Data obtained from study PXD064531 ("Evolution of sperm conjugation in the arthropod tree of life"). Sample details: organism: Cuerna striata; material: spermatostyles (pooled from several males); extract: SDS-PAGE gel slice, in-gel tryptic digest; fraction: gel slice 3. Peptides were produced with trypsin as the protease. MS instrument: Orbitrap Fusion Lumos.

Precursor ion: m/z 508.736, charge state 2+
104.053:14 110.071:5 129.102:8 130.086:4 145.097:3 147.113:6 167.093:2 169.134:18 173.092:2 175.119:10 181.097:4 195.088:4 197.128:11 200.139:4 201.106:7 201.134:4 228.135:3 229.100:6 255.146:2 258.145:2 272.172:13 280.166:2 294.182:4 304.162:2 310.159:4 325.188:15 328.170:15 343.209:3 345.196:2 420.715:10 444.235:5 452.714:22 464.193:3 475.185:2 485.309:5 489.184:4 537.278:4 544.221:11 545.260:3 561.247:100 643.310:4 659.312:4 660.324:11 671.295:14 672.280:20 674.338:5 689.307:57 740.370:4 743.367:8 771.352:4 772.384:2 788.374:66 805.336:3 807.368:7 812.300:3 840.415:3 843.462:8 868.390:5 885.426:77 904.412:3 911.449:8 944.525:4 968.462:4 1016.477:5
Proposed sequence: MPVQPC[Carbamidomethyl]ER [0.99]
Formula: C41H69N13O13S2 | Monoisotopic mass: 1015.4579 Da | Backbone bonds with an ion: 7 of 7 | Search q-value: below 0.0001 | Protein match: EF-hand domain-containing protein (g.40042, A0A1B6FG69) | Measured neutral mass: 1015.457 Da | Stretches of unproven order: none
Interpreted peaks: 104.053 [imm. M], 169.134 [internal PV-CO], 175.119 [y1], 197.128 [internal PV], 200.139 [internal VQ-CO], 201.106 [a2], 228.135 [internal VQ], 229.100 [b2], 304.162 [y2], 310.159 [b3-H2O], 325.188 [internal PVQ], 328.170 [b3], 464.193 [y3], 544.221 [y4-NH3], 561.247 [y4], 671.295 [y5-H2O], 672.280 [y5-NH3], 689.307 [y5], 771.352 [y6-NH3], 788.374 [y6], 885.426 [y7]